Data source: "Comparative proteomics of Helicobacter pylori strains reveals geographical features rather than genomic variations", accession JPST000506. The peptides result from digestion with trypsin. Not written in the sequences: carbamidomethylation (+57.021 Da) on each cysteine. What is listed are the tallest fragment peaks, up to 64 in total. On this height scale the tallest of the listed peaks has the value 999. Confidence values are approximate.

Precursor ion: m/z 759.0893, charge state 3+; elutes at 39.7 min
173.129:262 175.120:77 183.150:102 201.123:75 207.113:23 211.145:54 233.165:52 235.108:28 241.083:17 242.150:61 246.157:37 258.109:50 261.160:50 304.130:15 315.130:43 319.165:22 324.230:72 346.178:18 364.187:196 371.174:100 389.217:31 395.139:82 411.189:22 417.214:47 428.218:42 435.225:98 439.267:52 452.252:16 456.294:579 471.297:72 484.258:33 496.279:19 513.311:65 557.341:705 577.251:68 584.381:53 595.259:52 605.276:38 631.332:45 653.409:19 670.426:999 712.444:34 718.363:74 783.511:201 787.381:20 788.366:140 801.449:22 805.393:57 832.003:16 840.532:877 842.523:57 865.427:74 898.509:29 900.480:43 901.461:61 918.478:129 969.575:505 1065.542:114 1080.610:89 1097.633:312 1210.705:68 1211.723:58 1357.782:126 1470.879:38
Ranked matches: {"SIYACPILFLQEGILTPIAR": "confident, 99%"}
PTMs: only the fixed ones
Error: +0.6 ppm
Cleavages seen: 16 of 19
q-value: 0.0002
Protein: CTP synthase (pyrG, O25116)
Species: Helicobacter pylori
Neutral mass: 2274.246 Da
Order not shown by the fragments: S1-I2, P6-I7, P17-I18
Ion assignments:
a2	173.129
y1	175.120
PI-CO internal	183.150
b2	201.123
YA-CO internal	207.113
PI internal	211.145
LF-CO internal	233.165
YA internal	235.108
LQ internal	242.150
y2	246.157
QE internal	258.109
LF internal	261.160
QEG internal	315.130
PIL internal	324.230
b3-H2O	346.178
b3	364.187
CPI internal	371.174
FLQ internal	389.217
YAC internal	395.139
b4-H2O	417.214
LQEG internal	428.218
b4	435.225
y4-NH3	439.267
y4	456.294
PILF internal	471.297
CPIL internal	484.258
y5	557.341
b5-H2O	577.251
PILFL internal	584.381
b5	595.259
y6	670.426
PILFLQ internal	712.444
y7	783.511
b7-H2O	787.381
b7	805.393
y15-H2O++	832.003
y8	840.532
b8	918.478
y9	969.575
b9	1065.542
y10-NH3	1080.610
y10	1097.633
y12	1357.782
y13	1470.879